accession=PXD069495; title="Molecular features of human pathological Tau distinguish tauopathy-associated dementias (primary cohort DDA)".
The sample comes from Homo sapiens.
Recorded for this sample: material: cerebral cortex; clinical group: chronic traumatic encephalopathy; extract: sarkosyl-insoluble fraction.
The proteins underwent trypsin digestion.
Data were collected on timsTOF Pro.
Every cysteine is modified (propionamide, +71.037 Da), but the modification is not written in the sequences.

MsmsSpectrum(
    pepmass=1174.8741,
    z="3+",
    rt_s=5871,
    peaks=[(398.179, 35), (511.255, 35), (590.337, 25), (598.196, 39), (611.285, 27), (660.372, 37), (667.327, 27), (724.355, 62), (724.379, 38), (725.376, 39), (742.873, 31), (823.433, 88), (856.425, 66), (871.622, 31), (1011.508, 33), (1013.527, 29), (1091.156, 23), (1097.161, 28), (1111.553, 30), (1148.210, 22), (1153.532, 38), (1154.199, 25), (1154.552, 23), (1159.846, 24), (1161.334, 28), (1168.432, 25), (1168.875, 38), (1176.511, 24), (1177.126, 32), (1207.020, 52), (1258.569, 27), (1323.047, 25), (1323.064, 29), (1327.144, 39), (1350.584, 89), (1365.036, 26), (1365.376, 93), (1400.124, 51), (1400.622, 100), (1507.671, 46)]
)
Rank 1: YAYLNVVGMVGSIDNDFCGTDM(ox)TIGTDSALHR, probability 0.60 / none of these, probability 0.40
Neutral mass: 3521.600 Da
Fragment ions: 856.425 is y8+ | 1207.020 is y22++ | 1350.584 is y25++ | 1400.124 is y26++ | 511.255 is b4+ | 724.355 is b6+ | 823.433 is b7+ | 1011.508 is b9+ | 1153.532 is prec-CH4SO+++ | 1168.875 is prec-H2O+++ | 1400.622 is y26++ isotope